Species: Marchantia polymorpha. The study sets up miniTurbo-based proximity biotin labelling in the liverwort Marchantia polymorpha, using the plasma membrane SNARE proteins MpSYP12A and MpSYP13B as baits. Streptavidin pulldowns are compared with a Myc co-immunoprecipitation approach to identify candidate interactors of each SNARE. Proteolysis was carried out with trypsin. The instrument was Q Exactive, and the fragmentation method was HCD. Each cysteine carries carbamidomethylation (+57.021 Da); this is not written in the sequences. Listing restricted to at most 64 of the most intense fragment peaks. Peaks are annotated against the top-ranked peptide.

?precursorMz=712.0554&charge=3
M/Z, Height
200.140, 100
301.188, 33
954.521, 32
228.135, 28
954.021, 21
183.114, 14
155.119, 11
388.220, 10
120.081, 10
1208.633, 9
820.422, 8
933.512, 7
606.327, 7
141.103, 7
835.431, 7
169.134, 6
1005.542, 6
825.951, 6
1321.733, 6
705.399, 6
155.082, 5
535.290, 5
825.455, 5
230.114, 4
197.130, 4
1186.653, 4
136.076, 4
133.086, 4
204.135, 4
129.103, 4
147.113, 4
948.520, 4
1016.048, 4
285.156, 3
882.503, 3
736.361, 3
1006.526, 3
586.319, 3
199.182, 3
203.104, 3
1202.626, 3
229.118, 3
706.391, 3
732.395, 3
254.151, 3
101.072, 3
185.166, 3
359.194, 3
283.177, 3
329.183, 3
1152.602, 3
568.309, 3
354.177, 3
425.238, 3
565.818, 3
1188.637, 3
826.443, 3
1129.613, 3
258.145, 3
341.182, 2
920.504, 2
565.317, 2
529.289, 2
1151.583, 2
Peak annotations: none
Suggested sequence: no reliable match
Neutral mass: 2133.144 Da